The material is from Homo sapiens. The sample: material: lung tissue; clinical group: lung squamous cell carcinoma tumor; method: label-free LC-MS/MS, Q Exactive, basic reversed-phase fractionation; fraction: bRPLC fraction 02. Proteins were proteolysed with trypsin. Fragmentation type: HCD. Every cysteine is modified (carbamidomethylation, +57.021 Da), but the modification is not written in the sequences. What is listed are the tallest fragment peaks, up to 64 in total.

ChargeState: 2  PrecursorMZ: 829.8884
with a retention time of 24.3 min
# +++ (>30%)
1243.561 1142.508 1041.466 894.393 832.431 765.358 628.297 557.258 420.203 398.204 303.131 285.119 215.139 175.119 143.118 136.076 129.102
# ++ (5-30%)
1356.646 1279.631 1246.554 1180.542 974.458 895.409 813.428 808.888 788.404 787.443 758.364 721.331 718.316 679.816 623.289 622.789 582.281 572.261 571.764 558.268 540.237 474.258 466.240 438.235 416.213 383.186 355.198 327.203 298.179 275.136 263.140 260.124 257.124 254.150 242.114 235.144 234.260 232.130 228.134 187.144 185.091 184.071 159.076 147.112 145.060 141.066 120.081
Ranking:
1. (carb)-TGTITTFEHAHNMR 0.99
PTMs: carbamylation on the N-terminus | Formula: C69H107N23O23S | Precursor mass error: -0.5 ppm | Matched intensity: 62%
Ion assignments:
- 175.119: y1
- 420.203: y3
- 557.258: y4
- 628.297: y5
- 765.358: y6
- 894.393: y7
- 1041.466: y8
- 1142.508: y9
- 571.764: y9^2+
- 1243.561: y10
- 1356.646: y11
- 145.060: b1
- 303.131: b3
- 416.213: b4
- 540.237: y4-17
- 184.071: b2-18
- 285.119: b3-18
- 398.204: b4-18
- 275.136: a3
- 141.066: internal-GT-18
- 159.076: internal-GT
- 187.144: internal-TI-28
- 215.139: internal-TI
- 120.081: imm. F